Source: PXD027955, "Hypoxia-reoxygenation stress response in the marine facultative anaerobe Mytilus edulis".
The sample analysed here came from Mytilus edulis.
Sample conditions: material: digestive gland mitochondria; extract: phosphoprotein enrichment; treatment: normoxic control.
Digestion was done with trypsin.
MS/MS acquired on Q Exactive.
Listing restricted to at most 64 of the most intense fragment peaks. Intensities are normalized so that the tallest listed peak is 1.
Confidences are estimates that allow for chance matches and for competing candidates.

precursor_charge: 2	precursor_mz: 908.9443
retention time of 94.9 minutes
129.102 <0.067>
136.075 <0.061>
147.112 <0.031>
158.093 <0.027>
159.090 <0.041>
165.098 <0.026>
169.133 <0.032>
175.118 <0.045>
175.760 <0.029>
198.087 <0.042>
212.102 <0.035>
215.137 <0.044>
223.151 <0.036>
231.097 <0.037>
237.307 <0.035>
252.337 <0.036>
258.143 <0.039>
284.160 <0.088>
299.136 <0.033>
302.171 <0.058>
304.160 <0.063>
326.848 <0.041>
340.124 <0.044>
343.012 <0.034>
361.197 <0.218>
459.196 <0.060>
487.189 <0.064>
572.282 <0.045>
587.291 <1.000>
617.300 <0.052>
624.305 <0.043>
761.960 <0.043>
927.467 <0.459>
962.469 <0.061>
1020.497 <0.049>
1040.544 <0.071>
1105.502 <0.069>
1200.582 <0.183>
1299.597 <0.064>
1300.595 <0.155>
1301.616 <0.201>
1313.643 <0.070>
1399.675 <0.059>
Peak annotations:
ion	m/z
y1	175.118
y2	361.197
y4	587.291
y7	927.467
y8	1040.544
y9	1200.582
y10	1313.643
b7	617.300
y1-NH3	158.093
b5-NH3	340.124
b6-NH3	487.189
W immonium	159.090
Rank 1: GGGANFLC(+57.02)LPKDPEWR
Reliability: very likely
Next best: none
Modified residues: carbamidomethylation on C8
Elemental formula: C81H121N23O23S
Mass error: +0.8 ppm
Bonds covered: 7 of 15
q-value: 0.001
Measured neutral mass: 1815.874 Da
Order taken from the database: G1-F6, P10-D12, P13-E14